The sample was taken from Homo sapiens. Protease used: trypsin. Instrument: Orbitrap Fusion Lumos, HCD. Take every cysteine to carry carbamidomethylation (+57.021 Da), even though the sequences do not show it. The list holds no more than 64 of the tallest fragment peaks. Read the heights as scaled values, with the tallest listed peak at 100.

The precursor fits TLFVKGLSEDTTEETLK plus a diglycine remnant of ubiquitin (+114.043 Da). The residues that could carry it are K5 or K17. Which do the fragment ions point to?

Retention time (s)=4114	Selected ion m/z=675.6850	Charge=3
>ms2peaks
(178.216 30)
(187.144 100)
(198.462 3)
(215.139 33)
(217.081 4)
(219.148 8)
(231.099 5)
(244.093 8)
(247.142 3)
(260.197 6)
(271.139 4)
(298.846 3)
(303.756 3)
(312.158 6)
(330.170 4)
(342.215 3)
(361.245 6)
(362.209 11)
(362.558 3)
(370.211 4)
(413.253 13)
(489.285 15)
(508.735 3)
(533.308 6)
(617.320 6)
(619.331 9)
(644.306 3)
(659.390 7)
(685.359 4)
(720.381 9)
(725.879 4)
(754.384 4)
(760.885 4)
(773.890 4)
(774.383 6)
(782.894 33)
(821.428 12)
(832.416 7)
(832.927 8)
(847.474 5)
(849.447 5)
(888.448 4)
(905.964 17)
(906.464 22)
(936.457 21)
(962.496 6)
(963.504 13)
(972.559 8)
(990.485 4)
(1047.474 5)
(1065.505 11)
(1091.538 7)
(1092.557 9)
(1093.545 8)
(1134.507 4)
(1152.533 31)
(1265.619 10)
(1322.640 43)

The modification is located at K5, i.e. TLFVK(+114.04)GLSEDTTEETLK. The observation of y_8 at 936.457, y_10 at 1152.533 and y_12 at 1322.640 is consistent with K5 and inconsistent with K17.

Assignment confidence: 99%
Assigned peaks:
187.144  a_2
215.139  b_2
231.099  internal-TE
260.197  y_2
312.158  internal-LSE-H2O
330.170  internal-LSE
342.215  internal-VK(+114.04)
361.245  y_3
362.209  b_3
413.253  internal-K(+114.04)GL
489.285  internal-FVK(+114.04)
619.331  y_5
720.381  y_6
773.890  y_13-H2O^2
774.383  y_13-NH3^2
782.894  y_13^2
821.428  y_7
832.416  y_14^2
905.964  y_15^2
906.464  y_15^2+i
936.457  y_8
962.496  y_16^2
1065.505  y_9
1134.507  y_10-H2O
1152.533  y_10
1265.619  y_11
1322.640  y_12